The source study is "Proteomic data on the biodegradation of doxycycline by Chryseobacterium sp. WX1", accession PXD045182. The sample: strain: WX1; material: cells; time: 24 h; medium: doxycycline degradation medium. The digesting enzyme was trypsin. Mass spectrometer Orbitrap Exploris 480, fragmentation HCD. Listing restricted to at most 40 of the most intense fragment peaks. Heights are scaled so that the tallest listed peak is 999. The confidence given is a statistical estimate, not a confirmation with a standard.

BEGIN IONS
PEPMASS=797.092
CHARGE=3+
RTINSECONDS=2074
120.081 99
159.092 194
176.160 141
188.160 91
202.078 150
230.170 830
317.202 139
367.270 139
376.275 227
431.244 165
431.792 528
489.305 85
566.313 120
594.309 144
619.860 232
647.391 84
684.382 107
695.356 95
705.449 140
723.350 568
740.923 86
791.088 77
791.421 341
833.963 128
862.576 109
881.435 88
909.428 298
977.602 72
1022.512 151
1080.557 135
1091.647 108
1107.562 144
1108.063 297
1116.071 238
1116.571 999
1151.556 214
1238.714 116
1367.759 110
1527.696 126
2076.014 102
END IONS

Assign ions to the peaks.
376.28  y1 +K(+229.16)
367.27  y2(2+) +K(+229.16)
862.58  y3 +E
431.79  y3(2+)
977.60  y4 +D
489.31  y4(2+)
1091.65  y5 +N
1238.71  y6 +F
619.86  y6(2+)
1367.76  y7 +Q(+0.98)
684.38  y7(2+)
740.92  y8(2+) +L
833.96  y9(2+) +W
317.20  b1 +(+229.16)-S
431.24  b2 +N
594.31  b3 +Y
723.35  b4 +E
909.43  b5 +W
1022.51  b6 +L
1151.56  b7 +Q(+0.98)
1527.70  b10 +FND
566.31  a3
695.36  a4
881.44  a5
791.09  precursor-H2O(3+)
791.42  precursor-NH3(3+)
120.08  immonium F
159.09  immonium W
230.17  tag ion

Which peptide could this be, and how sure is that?
1. (+229.16)-SNYEWLQ(+0.98)FNDEK(+229.16)K(+229.16) | confident

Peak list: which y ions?
y1, y2, y3, y4, y5, y6, y7, y8 and y9.